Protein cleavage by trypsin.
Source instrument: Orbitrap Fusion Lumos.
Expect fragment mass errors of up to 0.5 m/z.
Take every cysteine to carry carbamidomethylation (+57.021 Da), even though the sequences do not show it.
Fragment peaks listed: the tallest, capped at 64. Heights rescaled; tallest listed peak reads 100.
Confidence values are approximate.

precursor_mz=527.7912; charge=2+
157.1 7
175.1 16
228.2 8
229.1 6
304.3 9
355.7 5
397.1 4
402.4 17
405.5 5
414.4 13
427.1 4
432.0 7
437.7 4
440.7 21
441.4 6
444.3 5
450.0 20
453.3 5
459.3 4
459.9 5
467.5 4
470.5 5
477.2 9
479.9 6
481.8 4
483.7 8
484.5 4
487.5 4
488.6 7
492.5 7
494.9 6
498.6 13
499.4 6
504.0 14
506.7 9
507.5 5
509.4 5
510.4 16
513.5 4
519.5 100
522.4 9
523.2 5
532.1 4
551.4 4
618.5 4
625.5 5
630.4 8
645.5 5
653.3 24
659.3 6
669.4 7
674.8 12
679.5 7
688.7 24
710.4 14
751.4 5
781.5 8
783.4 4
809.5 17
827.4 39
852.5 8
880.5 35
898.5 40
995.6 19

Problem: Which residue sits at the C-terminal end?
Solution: Arginine, i.e. R.

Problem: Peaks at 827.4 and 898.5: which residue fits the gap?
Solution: The match is alanine (A): gap 71.1, residue mass 71.0.

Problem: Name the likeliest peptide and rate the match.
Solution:
- RAPAAGEGVAR (99%)

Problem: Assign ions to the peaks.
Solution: y1 (175.1) | y4 (402.4) | y7 (659.3) | y9 (827.4) | y9^2 (414.4) | y10 (898.5) | y10^2 (450.0) | b7 (653.3) | b8 (710.4) | b9 (809.5) | b10 (880.5) | y1-H2O (157.1) | a9 (781.5) | a10 (852.5) | b10^2 or y10-H2O^2 (440.7)

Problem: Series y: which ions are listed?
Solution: y1, y4, y7, y9 and y10.

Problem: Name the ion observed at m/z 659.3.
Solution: Assignment for m/z 659.3: y7, i.e. the last 7 residues (AGEGVAR), charge 1+.